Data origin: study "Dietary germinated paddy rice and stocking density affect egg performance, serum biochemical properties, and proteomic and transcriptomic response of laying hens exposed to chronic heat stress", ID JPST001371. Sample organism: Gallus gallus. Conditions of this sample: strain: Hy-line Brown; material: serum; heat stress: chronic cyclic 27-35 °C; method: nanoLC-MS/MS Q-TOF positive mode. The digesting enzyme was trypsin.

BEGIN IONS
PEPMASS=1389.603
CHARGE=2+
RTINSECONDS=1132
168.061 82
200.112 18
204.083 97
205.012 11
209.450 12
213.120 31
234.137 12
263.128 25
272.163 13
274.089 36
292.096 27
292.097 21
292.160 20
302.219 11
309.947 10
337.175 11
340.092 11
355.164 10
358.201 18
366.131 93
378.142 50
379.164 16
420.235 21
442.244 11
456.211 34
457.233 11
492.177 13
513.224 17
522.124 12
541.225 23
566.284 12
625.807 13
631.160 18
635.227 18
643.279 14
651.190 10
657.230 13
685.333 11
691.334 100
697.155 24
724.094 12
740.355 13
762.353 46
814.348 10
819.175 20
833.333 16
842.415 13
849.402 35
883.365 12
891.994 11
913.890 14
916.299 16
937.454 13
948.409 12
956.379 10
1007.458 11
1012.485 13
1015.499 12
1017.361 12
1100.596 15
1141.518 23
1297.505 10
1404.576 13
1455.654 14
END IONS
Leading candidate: VYDYYETDEFAIQEYSAPC[Propionamide]TTAK - 30% / something unlisted - 70%
Measured neutral mass: 2777.191 Da
Peak labels: 263.128 -> b2, 420.235 -> y4, 513.224 -> a4, 541.225 -> b4, 691.334 -> y6, 762.353 -> y7, 833.333 -> b6, 849.402 -> y8, 913.890 -> y16-H2O++, 1012.485 -> y9, 1141.518 -> y10